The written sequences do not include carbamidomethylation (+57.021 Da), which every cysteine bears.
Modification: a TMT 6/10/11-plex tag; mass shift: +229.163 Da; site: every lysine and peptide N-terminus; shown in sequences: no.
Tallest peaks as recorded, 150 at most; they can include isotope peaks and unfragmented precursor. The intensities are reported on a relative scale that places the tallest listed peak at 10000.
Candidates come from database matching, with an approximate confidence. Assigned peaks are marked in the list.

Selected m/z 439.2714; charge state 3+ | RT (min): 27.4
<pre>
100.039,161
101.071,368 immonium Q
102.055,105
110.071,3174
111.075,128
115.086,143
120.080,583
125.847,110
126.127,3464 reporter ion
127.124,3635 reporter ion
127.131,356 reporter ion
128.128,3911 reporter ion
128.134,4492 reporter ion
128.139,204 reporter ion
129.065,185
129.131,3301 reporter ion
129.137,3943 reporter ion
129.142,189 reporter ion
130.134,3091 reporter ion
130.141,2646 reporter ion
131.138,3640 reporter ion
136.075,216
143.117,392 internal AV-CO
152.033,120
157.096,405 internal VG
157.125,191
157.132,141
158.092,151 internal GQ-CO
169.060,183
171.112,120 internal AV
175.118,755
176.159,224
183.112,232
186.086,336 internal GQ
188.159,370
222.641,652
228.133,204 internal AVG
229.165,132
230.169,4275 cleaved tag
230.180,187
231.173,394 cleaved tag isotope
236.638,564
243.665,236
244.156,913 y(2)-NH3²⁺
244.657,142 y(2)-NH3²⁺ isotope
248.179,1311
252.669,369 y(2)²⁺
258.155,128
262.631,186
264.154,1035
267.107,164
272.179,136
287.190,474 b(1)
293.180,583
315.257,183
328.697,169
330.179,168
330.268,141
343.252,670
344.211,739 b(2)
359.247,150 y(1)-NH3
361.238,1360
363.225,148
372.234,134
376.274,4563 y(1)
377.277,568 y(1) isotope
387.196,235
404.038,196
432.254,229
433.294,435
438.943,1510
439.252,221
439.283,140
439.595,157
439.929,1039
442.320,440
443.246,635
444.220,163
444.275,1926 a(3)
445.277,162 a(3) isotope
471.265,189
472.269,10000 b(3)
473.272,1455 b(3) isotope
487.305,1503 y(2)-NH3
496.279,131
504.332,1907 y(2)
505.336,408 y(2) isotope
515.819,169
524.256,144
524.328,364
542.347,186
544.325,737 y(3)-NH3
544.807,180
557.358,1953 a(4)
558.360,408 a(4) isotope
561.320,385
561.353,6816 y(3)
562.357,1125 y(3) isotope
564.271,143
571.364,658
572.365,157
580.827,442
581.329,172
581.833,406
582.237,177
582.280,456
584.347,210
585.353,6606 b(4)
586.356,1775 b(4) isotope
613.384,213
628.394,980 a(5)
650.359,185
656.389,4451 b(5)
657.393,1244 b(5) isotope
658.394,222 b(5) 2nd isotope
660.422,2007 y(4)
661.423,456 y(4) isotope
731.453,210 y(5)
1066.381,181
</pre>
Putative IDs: {"GGQLAVGQK": "99%"}
Modifications: only the fixed ones
Molecular formula: C52[13C]8H104N14[15N]2O16
Mass error: -7.7 ppm
Explained intensity: 78%
Bond coverage: 8 of 8
Protein: Antigen peptide transporter 2 (Tap2, P36371)
Position in protein: 603-611
Species: Mus musculus
Neutral mass: 1314.792 Da

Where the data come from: Taxonomy: Mus musculus. Sample details: material: CD4+ T cell blasts; extract: streptavidin affinity purification; mixed: p110δ-AviTag vs control pull-down, unstimulated vs TCR-stimulated. Protein cleavage by trypsin. Instrument used: Q Exactive Plus. Fragmentation used: HCD.